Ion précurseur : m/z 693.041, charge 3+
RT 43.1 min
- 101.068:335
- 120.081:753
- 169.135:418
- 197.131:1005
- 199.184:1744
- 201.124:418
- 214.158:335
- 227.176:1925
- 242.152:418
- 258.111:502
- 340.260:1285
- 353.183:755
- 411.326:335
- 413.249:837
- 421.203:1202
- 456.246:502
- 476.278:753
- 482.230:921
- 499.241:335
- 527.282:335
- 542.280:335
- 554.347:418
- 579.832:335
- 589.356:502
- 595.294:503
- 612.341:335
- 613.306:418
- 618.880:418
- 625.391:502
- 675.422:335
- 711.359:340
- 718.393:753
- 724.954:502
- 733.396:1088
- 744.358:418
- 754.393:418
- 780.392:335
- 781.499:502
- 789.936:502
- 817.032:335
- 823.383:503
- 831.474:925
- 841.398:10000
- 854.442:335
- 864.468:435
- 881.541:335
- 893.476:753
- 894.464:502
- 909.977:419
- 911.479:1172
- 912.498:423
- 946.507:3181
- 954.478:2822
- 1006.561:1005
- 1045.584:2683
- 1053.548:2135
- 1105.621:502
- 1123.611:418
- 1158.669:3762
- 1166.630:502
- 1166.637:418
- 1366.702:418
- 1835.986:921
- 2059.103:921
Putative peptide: QIQELVEAIVLPMTHAER - 99%
PTMs: none; Elemental formula: C91H153N25O28S; Share of listed intensity explained: 49%; Bond coverage: 11 of 17; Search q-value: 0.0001; Taxon: Actinidia chinensis; Precursor neutral mass: 2076.101 Da
Fragment annotation: 214.158 is a2, 242.152 is b2, 258.111 is int. QE, 353.183 is b3-NH3, 421.203 is y7^2, 482.230 is b4-NH3, 527.282 is y9^2, 595.294 is y5-H2O, 612.341 is b5, 613.306 is y5, 733.396 is y13^2, 744.358 is y6, 789.936 is y14^2, 823.383 is y7-H2O, 841.398 is y7, 854.442 is y15^2, 893.476 is b8-H2O, 894.464 is b8-NH3, 909.977 is y16-NH3^2, 911.479 is b8, 954.478 is y8, 1006.561 is b9-H2O, 1053.548 is y9, 1105.621 is b10-H2O, 1166.637 is y10, 1366.702 is y12, 1835.986 is y16

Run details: Species: Actinidia chinensis. EVs pelleted by ultracentrifugation (100000 g) from germination medium, lysed in RIPA, S-trap trypsin digestion, RP-HPLC (C18 microflow) on TripleTOF 6600+, data-dependent acquisition (Top 30). Sample conditions: material: extracellular vesicles from pollen; treatment: germinated pollen; medium: germination medium (10% sucrose, boric acid, calcium nitrate). The proteins were cleaved with trypsin. Instrument of acquisition: TripleTOF 6600.